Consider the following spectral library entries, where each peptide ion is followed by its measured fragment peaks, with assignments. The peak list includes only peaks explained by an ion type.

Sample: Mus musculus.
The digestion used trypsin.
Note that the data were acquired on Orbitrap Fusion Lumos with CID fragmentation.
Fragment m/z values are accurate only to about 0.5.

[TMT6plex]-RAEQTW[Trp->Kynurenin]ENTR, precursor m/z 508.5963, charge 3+
(175.05 1616) = y1
(276.12 1126) = y2
(293.60 3363) = b3^2+
(357.77 2849) = b4^2+
(373.15 1214) = y3-NH3
(386.12 1701) = b1
(390.17 5672) = y3
(391.11 1423) = y3 M+1
(408.20 892) = b5^2+
(440.20 2077) = b2-NH3
(502.84 10000) = precursor-H2O^3+
(519.26 5066) = y4
(567.88 5527) = b7^2+
(569.29 3847) = b3-NH3
(586.43 1701) = b3
(624.91 8498) = b8^2+
(666.33 1756) = b9-H2O^2+
(675.24 4364) = b9^2+
(697.45 2622) = b4-NH3
(709.26 2760) = y5
(710.36 1093) = y5 M+1
(714.38 794) = b4
(810.38 3379) = y6
(938.42 833) = y7
Estimated probability: 0.90